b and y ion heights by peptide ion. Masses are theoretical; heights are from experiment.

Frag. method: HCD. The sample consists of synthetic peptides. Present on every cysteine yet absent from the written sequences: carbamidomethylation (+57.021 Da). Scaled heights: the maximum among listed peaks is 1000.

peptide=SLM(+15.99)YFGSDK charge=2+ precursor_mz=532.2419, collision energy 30
147.113[80] "y1"|201.123[420] "b2"
262.140[90] "y2"|348.159[170] "b3"
349.172[100] "y3"|406.193[370] "y4"
432.184[200] "y7^2"|488.726[80] "y8^2"
511.222[30] "b4"|553.262[480] "y5"
716.325[840] "y6"|863.360[1000] "y7"

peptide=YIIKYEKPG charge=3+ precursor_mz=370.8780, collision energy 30
173.092[790] "y2"|277.155[90] "b2"
297.150[10] "y5^2"|301.187[430] "y3"
361.198[1000] "y6^2"|417.740[360] "y7^2"
430.230[180] "y4"|474.282[140] "y8^2"
518.334[50] "b4"|593.293[760] "y5"
721.388[570] "y6"|834.472[60] "y7"

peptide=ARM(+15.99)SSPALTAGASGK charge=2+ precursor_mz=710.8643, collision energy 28
147.113[299] "y1"|204.134[702] "y2"
228.146[104] "b2"|291.166[1000] "y3"
362.203[269] "y4"|415.713[30] "b8^2"
419.225[731] "y5"|462.213[60] "b4"
466.237[254] "b9^2"|490.262[597] "y6"
501.755[134] "b10^2"|530.266[552] "b11^2"
549.245[269] "b5"|565.785[179] "b12^2"
591.310[657] "y7"|609.301[90] "b13^2"
637.812[45] "b14^2"|675.346[30] "y14^2"
704.394[194] "y8"|717.335[209] "b7"
830.419[507] "b8"|872.484[478] "y10"
931.467[284] "b9"|959.516[134] "y11"
1002.504[403] "b10"|1046.548[45] "y12"
1059.525[194] "b11"|1130.562[522] "b12"
1193.583[134] "y13"|1217.594[358] "b13"
1274.616[224] "b14"

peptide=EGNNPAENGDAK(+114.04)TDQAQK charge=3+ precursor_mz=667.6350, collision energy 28
147.113[30] "y1"|187.071[10] "b2"
275.171[20] "y2"|301.114[30] "b3"
346.208[30] "y3"|415.157[60] "b4"
466.743[60] "y7^2"|474.267[50] "y4"
502.262[60] "y8^2"|559.775[20] "y9^2"
583.247[10] "b6"|588.286[50] "y10^2"
589.294[60] "y5"|645.308[110] "y11^2"
656.282[130] "b12^2"|690.342[210] "y6"
709.829[100] "y12^2"|712.290[20] "b7"
745.348[110] "y13^2"|793.874[1000] "y14^2"
850.895[70] "y15^2"|907.917[20] "y16^2"
932.480[40] "y7"|936.428[10] "y17^2"
998.381[20] "b10"|1003.517[30] "y8"
1118.544[10] "y9"|1175.565[20] "y10"
1289.608[20] "y11"

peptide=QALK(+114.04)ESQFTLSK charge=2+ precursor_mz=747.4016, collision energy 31
147.113[190] "y1"|200.103[180] "b2"
234.145[530] "y2"|313.187[220] "b3"
347.229[280] "y3"|448.277[290] "y4"
555.325[30] "b4"|591.312[360] "y9^2"
595.345[240] "y5"|647.854[380] "y10^2"
683.372[50] "y11^2"|684.367[30] "b5"
723.404[140] "y6"|771.400[40] "b6"
810.436[650] "y7"|939.478[1000] "y8"
1147.574[20] "b9"|1181.616[340] "y9"
1294.700[180] "y10"|1365.737[20] "y11"

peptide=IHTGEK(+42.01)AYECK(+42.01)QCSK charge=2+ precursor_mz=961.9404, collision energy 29
234.145[60] "y2"|251.150[1000] "b2"
352.198[260] "b3"|394.175[240] "y3"
522.234[100] "y4"|538.262[140] "b5"
692.340[70] "y5"|708.367[120] "b6"
779.405[240] "b7"|836.869[40] "y13^2"
845.372[40] "b13^2"|852.370[220] "y6"
905.398[670] "y14^2"|942.468[160] "b8"
981.413[240] "y7"|1071.510[70] "b9"
1144.476[270] "y8"|1215.513[320] "y9"
1385.619[190] "y10"|1529.705[60] "b12"
1571.683[300] "y12"|1672.731[590] "y13"

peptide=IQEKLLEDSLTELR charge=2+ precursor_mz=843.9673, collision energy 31
175.119[130] "y1"|242.150[510] "b2"
288.203[280] "y2"|371.193[270] "b3"
417.246[60] "y3"|499.287[180] "b4"
518.293[110] "y4"|612.372[430] "b5"
631.377[60] "y5"|658.875[270] "y11^2"
718.409[410] "y6"|723.396[290] "y12^2"
725.456[170] "b6"|787.425[160] "y13^2"
833.436[410] "y7"|854.498[80] "b7"
962.479[680] "y8"|969.525[70] "b8"
1056.557[10] "b9"|1075.563[1000] "y9"
1169.641[20] "b10"|1188.647[820] "y10"
1270.689[10] "b11"|1316.742[220] "y11"
1399.731[30] "b12"|1445.785[360] "y12"
1512.816[10] "b13"